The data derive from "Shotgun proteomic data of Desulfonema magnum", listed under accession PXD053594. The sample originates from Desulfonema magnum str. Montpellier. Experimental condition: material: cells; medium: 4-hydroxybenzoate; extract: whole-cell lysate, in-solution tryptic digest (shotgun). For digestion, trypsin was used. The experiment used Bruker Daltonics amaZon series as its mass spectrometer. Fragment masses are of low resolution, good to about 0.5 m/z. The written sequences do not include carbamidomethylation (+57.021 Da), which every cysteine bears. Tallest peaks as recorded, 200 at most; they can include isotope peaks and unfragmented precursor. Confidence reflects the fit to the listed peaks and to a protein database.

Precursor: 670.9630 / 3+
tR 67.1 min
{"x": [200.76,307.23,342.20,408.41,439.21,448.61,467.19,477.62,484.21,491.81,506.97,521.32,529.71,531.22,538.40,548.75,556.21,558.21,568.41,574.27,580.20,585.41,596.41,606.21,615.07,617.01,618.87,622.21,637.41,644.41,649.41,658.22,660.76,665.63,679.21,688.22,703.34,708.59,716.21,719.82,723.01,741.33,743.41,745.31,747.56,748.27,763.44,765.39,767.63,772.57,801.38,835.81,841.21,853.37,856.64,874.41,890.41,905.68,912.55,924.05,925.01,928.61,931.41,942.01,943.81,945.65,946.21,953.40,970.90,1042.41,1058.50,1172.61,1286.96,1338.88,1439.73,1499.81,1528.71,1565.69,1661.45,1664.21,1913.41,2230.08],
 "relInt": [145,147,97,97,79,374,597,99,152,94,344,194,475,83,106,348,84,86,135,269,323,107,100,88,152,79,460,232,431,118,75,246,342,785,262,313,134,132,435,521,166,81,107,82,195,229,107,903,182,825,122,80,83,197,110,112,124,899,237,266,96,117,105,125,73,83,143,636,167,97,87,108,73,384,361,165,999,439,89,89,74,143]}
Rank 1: AENMKPCNIGMQGICCK 99%
Modifications: only the fixed ones; Elemental formula: C79H135N25O26S5; Monoisotopic mass: 2009.8614 Da; Share of listed intensity explained: 42%; Bond coverage: 11 of 16; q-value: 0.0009; Protein: Carbon monoxide dehydrogenase (cdhA1, A0A975BHE3); Position in protein: 46-62; Residues the ladder does not order: N3-M4, P6-I9, C16-K17
Identified fragments: 765.39 [y6], 905.68 [y15^2], 772.57 [b14^2], 953.40 [y8], 467.19 [y3], 529.71 [b9^2], 1565.69 [y13], 716.21 [b13^2], 637.41 [y5], 448.61 [y7^2], 580.20 [y4], 688.22 [b12^2], 574.27 [b5], 924.05 [b16-18^2], 748.27 [y6-17], 970.90 [y16^2], 307.23 [y2], 477.62 [y8^2], 1058.50 [b9], 558.21 [b10^2], 556.21 [b5-18]